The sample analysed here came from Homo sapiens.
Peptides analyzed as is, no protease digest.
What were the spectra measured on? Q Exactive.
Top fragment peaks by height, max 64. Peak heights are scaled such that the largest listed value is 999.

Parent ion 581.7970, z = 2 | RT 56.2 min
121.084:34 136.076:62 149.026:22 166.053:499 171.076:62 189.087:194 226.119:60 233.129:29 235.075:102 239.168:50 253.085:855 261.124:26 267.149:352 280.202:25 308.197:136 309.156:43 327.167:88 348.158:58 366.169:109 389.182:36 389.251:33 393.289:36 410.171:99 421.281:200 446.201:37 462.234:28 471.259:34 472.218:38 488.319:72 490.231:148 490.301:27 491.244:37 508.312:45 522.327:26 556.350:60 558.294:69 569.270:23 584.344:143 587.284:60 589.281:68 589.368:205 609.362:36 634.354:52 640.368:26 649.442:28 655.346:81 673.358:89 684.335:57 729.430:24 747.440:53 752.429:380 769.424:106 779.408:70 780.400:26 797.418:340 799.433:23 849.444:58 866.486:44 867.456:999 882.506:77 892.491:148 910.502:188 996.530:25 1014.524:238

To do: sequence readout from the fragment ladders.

The precursor m/z of 581.7970 at charge 2+ translates to a neutral mass of 1161.579 Da.

The y series goes from the C-terminus, and its starting value is water plus a proton (19.018):
y1 166.053: +147.035 = M(+15.99)
y2 253.085: +87.032 = S
y3 366.169: +113.084 = L/I
y? 673.358: +307.189 = an unresolved gap
Gap from the last y ion to MH+: 489.23 = an unresolved gap

b series | from N-terminus | start H+ (1.007):
b2 261.124: +260.117 = tentatively L/I + M(+15.99), or P + Y, order unknown
b3 389.182: +128.058 = Q
b4 490.231: +101.049 = T
b5 587.284: +97.053 = P
b6 684.335: +97.051 = P
b7 797.418: +113.083 = L/I
b8 910.502: +113.084 = L/I
Delta (MH+ - H2O - last b): 234.07 = tentatively M(+15.99) + S, order unknown

These steps get as far as [260.117 Da]QTPPLLSM[Oxidation], leaving the gaps open. L stands for leucine or isoleucine, which have the same mass.

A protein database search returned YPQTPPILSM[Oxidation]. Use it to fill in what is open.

Gap 260.117 -> YP (260.116)
Total: 1161.574 Da calculated, 1161.579 Da from the precursor.

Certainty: almost certain, 99%
Ions assigned:
- imm. Y, 136.076
- y1, 166.053
- y2-CH4SO, 189.087
- internal PQ, 226.119
- a2, 233.129
- y2-H2O, 235.075
- y2, 253.085
- b2, 261.124
- internal PPI, 308.197
- internal PQT-H2O, 309.156
- internal PQT, 327.167
- y3-H2O, 348.158
- y3, 366.169
- b3, 389.182
- internal PPIL, 421.281
- a4, 462.234
- b4-H2O, 472.218
- b4, 490.231
- internal PPILS, 508.312
- y5-H2O, 558.294
- b5-H2O, 569.270
- b5, 587.284
- y6-CH4SO, 609.362
- internal PQTPPI, 634.354
- y6-H2O, 655.346
- y6, 673.358
- b6, 684.335
- a7, 769.424
- b7-H2O, 779.408
- b7-NH3, 780.400
- b7, 797.418
- a8, 882.506
- b8-H2O, 892.491
- b8, 910.502